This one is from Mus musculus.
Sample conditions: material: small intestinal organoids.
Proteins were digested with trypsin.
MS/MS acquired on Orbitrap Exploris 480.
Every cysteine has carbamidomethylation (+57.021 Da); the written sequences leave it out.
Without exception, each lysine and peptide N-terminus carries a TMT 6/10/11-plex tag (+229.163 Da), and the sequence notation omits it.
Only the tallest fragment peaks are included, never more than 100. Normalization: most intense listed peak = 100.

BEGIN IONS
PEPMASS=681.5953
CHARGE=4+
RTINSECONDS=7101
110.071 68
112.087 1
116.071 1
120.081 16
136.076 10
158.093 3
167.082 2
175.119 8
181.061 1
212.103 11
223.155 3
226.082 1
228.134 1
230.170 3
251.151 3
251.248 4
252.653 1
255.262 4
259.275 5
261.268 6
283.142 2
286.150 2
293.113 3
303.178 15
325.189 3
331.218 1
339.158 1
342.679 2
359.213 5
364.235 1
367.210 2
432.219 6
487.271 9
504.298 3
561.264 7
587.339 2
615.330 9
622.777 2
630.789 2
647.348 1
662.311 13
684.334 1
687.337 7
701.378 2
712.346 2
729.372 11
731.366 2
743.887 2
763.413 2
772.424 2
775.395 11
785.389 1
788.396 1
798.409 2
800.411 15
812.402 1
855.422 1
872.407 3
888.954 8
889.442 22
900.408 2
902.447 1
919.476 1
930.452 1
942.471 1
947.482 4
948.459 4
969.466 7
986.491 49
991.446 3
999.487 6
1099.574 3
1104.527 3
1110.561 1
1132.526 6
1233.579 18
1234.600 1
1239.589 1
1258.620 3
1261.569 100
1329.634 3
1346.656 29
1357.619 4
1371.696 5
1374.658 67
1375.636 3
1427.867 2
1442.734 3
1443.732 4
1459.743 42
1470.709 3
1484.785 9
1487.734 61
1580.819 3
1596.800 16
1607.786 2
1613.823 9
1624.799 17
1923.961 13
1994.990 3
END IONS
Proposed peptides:
  EQQNAFYEILHLPNLTEEQR with a sodium ion in place of a proton (+21.982 Da) (unlocalised) | 90%
Source protein: Immunoglobulin G-binding protein A (spa, P38507); Species: Staphylococcus aureus; Neutral mass: 2722.352 Da
Ions assigned: 175.119 y1 +R, 303.178 y2 +Q, 432.219 y3 +E, 561.264 y4 +E, 662.311 y5 +T, 775.395 y6 +L, 889.442 y7 +N, 986.491 y8 +P, 1099.574 y9 +L, 1613.823 y13, 888.954 y14²⁺ +Y, 1923.961 y15 +F, 1994.990 y16 +A, 359.213 b1 +E, 487.271 b2 +Q, 615.330 b3 +Q, 729.372 b4 +N, 800.411 b5 +A, 947.482 b6 +F, 1261.569 b8 +YE[+21.9819], 1374.658 b9 +I, 1487.734 b10 +L, 1624.799 b11 +H, 158.093 y1-NH3, 286.150 y2-NH3, 872.407 y7-NH3, 969.466 y8-NH3, 1596.800 y13-NH3, 798.409 y13-H2O²⁺, 712.346 b4-NH3, 930.452 b6-NH3, 1357.619 b9-NH3, 1470.709 b10-NH3, 331.218 a1, 587.339 a3, 701.378 a4, 1233.579 a8, 1346.656 a9, 1459.743 a10, 212.103 int. PN, 223.155 int. LH-CO, 228.134 int. NL, 251.151 int. LH, 325.189 int. LPN, 364.235 int. ILH, 110.071 imm H, 112.087 imm R-NH3, 120.081 imm F, 136.076 imm Y, 230.170 intact tag